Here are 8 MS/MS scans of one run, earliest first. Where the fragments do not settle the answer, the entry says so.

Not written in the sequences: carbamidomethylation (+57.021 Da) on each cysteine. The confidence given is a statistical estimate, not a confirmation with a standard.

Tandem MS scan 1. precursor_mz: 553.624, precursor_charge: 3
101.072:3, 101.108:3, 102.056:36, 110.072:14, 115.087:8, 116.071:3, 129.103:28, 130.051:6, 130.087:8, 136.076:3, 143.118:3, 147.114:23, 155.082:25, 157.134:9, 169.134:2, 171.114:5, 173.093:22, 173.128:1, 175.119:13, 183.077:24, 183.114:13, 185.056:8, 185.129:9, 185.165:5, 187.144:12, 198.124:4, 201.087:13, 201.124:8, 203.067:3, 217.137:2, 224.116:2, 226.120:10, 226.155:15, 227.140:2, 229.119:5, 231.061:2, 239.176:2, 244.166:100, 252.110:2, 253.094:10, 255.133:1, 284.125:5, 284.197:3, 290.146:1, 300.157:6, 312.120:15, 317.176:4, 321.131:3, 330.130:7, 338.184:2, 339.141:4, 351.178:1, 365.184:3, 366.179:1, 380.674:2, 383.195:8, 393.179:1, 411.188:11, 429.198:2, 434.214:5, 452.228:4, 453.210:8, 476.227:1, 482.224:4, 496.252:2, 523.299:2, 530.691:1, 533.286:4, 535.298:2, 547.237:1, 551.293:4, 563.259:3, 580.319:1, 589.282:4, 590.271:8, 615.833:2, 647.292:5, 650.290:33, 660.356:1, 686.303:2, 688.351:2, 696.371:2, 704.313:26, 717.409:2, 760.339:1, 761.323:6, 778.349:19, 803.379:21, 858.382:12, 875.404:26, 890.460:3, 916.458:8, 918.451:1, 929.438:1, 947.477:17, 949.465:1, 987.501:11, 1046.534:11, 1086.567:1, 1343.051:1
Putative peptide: EAEVALVGGHSIHDPK
Probability correct: 0.99
Other possibilities: none
Peak identities: 101.11 -> immonium K; 102.06 -> a1; 110.07 -> immonium H; 129.10 -> y1-H2O; 130.09 -> y1-NH3; 147.11 -> y1; 173.09 -> a2; 183.08 -> b2-H2O; 201.09 -> b2; 226.16 -> y2-H2O; 227.14 -> y2-NH3; 244.17 -> y2; 252.11 -> internal GGH; 284.20 -> internal VAL; 300.16 -> internal AEV; 312.12 -> b3-H2O; 330.13 -> b3; 338.18 -> internal HSI; 339.14 -> internal GGHS; 351.18 -> internal VGGH; 366.18 -> internal IHD; 411.19 -> b4-H2O; 429.20 -> b4; 453.21 -> internal SIHD; 482.22 -> b5-H2O; 496.25 -> y4; 580.32 -> y11(2+); 615.83 -> y12(2+); 696.37 -> y6; 890.46 -> y8; 947.48 -> y9; 1046.53 -> y10

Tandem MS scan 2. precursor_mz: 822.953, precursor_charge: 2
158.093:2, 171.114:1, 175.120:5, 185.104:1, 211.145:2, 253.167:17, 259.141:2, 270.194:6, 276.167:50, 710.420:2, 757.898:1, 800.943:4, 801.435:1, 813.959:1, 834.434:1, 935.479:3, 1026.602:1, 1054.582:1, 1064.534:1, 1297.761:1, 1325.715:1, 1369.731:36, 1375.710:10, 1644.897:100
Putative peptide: IRPTLETGSVVTDTR
Probability correct: 0.99
Other possibilities: none
Peak identities: 158.09 -> y1-NH3; 175.12 -> y1; 253.17 -> b2-NH3; 259.14 -> y2-NH3; 270.19 -> b2; 276.17 -> y2; 710.42 -> b6; 757.90 -> y14-NH3(2+); 813.96 -> precursor-H2O(2+); 834.43 -> y8; 935.48 -> y9; 1026.60 -> a10; 1054.58 -> b10; 1064.53 -> y10; 1369.73 -> b13; 1375.71 -> y13; 1644.90 -> precursor

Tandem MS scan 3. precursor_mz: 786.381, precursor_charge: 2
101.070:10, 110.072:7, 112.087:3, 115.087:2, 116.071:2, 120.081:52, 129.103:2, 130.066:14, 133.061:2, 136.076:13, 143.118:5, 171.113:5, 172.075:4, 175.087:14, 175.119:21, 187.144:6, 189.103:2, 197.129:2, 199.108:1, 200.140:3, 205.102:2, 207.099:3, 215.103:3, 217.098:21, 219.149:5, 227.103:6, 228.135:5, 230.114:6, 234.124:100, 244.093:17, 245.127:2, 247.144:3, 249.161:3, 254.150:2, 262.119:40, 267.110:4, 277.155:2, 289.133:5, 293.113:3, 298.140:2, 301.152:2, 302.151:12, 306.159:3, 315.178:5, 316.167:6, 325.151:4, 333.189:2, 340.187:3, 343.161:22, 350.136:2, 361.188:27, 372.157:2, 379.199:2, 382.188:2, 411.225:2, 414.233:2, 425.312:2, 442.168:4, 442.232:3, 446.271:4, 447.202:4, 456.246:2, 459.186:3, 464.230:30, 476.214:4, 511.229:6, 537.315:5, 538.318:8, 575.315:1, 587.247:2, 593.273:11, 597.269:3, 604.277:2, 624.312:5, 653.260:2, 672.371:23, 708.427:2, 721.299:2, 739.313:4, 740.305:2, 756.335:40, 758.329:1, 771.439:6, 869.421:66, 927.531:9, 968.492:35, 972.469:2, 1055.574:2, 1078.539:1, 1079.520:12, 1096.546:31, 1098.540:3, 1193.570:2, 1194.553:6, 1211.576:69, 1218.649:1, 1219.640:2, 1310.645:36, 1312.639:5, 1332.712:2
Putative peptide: NFVDQVIYEGTMR
Probability correct: 0.99
Other possibilities: none
Peak identities: 101.07 -> immonium Q; 112.09 -> immonium R-NH3; 120.08 -> immonium F; 136.08 -> immonium Y; 175.12 -> y1; 200.14 -> internal QV-CO; 215.10 -> internal VD; 219.15 -> internal FV-CO; 228.14 -> internal QV; 234.12 -> a2; 244.09 -> internal DQ; 247.14 -> internal FV; 249.16 -> internal IY-CO; 262.12 -> b2; 277.16 -> internal IY; 289.13 -> y2-NH3; 293.11 -> internal YE; 306.16 -> y2; 343.16 -> internal VDQ; 350.14 -> internal YEG; 361.19 -> b3; 442.23 -> internal VDQV; 447.20 -> y4-NH3; 456.25 -> internal DQVI; 459.19 -> b4-NH3; 464.23 -> y4; 476.21 -> b4; 587.25 -> b5-NH3; 593.27 -> y5; 604.28 -> b5; 739.31 -> y6-NH3; 756.34 -> y6; 869.42 -> y7; 968.49 -> y8; 1078.54 -> y9-H2O; 1079.52 -> y9-NH3; 1096.55 -> y9; 1193.57 -> y10-H2O; 1194.55 -> y10-NH3; 1211.58 -> y10; 1310.65 -> y11

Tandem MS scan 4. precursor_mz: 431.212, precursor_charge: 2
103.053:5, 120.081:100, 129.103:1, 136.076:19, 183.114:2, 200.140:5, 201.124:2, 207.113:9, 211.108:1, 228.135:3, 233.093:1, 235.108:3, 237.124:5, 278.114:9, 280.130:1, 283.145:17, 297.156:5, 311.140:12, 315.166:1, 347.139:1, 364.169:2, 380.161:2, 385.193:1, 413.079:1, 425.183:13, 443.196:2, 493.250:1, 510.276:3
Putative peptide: FYNISFA
Probability correct: 0.45
Other possibilities: anything else, probability 0.55
Peak identities: 120.08 -> immonium F; 136.08 -> immonium Y; 183.11 -> internal IS-H2O; 200.14 -> internal NI-CO; 201.12 -> internal IS; 207.11 -> internal SF-CO; 228.14 -> internal NI; 235.11 -> internal SF; 237.12 -> y2; 278.11 -> internal YN; 283.15 -> a2; 297.16 -> internal NIS-H2O; 311.14 -> b2; 315.17 -> internal NIS; 425.18 -> b3

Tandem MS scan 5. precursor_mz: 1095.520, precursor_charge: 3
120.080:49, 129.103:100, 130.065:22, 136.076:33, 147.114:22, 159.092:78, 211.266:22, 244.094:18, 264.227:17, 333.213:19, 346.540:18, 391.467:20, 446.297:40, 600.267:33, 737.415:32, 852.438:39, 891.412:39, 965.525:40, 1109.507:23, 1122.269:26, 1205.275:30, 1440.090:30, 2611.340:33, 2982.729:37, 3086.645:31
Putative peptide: KYPDSSNVFAANETSWETEYLDYQLSVK
Probability correct: 0.90
Other possibilities: none
Peak identities: 120.08 -> immonium F; 129.10 -> y1-H2O; 136.08 -> immonium Y; 147.11 -> y1; 159.09 -> immonium W; 333.21 -> y3; 446.30 -> y4; 737.42 -> y6; 852.44 -> y7; 891.41 -> b8; 965.53 -> y8; 1109.51 -> b10

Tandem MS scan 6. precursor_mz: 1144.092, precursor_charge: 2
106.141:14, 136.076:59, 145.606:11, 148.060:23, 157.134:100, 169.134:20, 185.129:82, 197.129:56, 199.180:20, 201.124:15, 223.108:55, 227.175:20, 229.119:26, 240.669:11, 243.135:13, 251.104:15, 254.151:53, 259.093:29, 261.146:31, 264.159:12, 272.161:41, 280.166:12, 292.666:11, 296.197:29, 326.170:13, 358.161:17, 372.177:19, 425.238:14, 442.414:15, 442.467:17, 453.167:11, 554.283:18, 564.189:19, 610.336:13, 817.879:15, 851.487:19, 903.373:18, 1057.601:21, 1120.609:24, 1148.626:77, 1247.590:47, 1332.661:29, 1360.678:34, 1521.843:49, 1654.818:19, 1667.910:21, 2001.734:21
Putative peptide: AISYSDEPVERIPVVEEILE
Probability correct: 0.90
Other possibilities: none
Peak identities: 136.08 -> immonium Y; 148.06 -> y1; 157.13 -> a2; 169.13 -> internal PV-CO; 185.13 -> b2; 197.13 -> internal PV; 199.18 -> internal IL-CO; 201.12 -> internal IS; 223.11 -> internal SY-CO; 227.18 -> internal IL; 229.12 -> internal VE; 243.14 -> y2-H2O; 251.10 -> internal SY; 254.15 -> b3-H2O; 259.09 -> internal EE; 261.15 -> y2; 272.16 -> b3; 296.20 -> internal PVV; 326.17 -> internal EPV; 358.16 -> internal VEE; 372.18 -> internal EEI; 425.24 -> internal PVVE; 554.28 -> internal PVVEE; 1247.59 -> b11; 1360.68 -> b12; 1521.84 -> y13

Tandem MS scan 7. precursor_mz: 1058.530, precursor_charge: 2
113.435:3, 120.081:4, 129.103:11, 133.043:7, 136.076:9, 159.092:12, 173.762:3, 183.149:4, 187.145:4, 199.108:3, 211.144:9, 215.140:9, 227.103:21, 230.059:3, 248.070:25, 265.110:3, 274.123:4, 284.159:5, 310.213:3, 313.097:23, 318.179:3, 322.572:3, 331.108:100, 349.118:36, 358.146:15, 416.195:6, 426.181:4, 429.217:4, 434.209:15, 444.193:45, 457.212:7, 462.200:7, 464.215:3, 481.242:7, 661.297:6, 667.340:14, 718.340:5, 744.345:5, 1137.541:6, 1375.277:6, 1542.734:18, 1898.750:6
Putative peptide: CSTIIPEMVGFTISVYNGK
Probability correct: 0.90
Other possibilities: none
Peak identities: 120.08 -> immonium F; 129.10 -> y1-H2O; 133.04 -> a1; 136.08 -> immonium Y; 183.15 -> internal IP-CO; 187.15 -> internal TI-CO; 199.11 -> internal PE-CO; 211.14 -> internal IP; 215.14 -> internal TI; 227.10 -> internal PE; 230.06 -> b2-H2O; 248.07 -> b2; 318.18 -> y3; 331.11 -> b3-H2O; 349.12 -> b3; 358.15 -> internal PEM; 434.21 -> a4; 444.19 -> b4-H2O; 457.21 -> internal PEMV; 462.20 -> b4; 464.22 -> y4-NH3; 481.24 -> y4; 667.34 -> y6

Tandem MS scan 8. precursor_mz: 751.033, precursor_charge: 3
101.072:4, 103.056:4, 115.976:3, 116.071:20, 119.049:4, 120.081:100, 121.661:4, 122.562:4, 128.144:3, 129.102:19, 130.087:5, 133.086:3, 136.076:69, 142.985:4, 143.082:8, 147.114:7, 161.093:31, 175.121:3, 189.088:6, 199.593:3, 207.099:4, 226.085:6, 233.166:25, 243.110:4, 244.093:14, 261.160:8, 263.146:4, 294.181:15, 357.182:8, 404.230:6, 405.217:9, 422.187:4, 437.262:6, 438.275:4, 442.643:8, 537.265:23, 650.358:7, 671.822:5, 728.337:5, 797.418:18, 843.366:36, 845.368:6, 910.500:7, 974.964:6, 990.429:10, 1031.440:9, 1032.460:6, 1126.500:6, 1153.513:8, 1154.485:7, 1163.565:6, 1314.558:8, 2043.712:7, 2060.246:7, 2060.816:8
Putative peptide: TSPMERVDDFYIFIDQFK
Probability correct: 0.90
Other possibilities: none
Peak identities: 101.07 -> immonium Q; 120.08 -> immonium F; 129.10 -> y1-H2O; 130.09 -> y1-NH3; 136.08 -> immonium Y; 147.11 -> y1; 161.09 -> a2; 189.09 -> b2; 233.17 -> internal IF-CO; 244.09 -> internal DQ; 261.16 -> internal IF; 294.18 -> y2; 404.23 -> y3-H2O; 405.22 -> y3-NH3; 537.27 -> y4; 650.36 -> y5; 728.34 -> internal PMERVD; 797.42 -> y6; 910.50 -> y7; 974.96 -> y15-NH3(2+); 1031.44 -> b9

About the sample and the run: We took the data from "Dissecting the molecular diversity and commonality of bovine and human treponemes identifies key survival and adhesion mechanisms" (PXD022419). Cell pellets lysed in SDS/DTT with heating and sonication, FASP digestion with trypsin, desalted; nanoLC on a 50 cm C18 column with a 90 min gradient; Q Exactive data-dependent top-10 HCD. The sample: material: cell pellet. Proteolysis: trypsin. Spectra from Q Exactive.